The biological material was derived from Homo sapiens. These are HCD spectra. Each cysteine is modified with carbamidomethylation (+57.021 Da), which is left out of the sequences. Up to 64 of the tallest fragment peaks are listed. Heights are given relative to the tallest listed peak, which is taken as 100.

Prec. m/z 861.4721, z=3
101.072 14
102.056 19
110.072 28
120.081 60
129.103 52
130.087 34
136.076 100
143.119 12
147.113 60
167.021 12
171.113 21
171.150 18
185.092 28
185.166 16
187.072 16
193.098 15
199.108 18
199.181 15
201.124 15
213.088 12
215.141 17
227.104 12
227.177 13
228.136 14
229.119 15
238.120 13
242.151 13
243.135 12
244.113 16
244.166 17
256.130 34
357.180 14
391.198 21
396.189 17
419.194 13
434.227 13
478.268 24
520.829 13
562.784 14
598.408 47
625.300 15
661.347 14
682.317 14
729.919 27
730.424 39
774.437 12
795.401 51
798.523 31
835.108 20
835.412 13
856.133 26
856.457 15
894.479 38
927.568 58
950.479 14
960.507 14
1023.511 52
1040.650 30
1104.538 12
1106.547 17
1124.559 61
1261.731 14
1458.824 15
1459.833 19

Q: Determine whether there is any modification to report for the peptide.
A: Yes, the peptide carries cyclisation to pyroglutamate on the N-terminus.

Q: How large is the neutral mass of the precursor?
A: 2581.394 Da; that is (m/z − 1.00728) times 3.

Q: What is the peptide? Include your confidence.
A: {"[Gln->pyro-Glu]-QERLDGLVETPTGYIESLPRVVK": "confident"}

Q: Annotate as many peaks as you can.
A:
mz,ion
147.113,y1 +K
598.408,y5
798.523,y7 +SL
927.568,y8 +E
1040.650,y9 +I
520.829,y9^2
1458.824,y13
729.919,y13^2
625.300,b5
682.317,b6 +G
795.401,b7 +L
894.479,b8 +V
1023.511,b9 +E
1124.559,b10 +T
562.784,b10^2
129.103,y1-H2O
130.087,y1-NH3
1106.547,b10-H2O
213.088,a2
143.119,int. GL-CO
171.113,int. GL
199.108,int. TP
201.124,int. SL
215.141,int. IE-CO
229.119,int. LD
238.120,int. PTG-H2O
243.135,int. IE
256.130,int. PTG
357.180,int. TPTG
419.194,int. PTGY
101.072,Q immonium
102.056,E immonium
136.076,Y immonium
730.424,y13^2 13C
1459.833,y13 13C

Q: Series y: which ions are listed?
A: y1, y5, y7, y8, y9 and y13.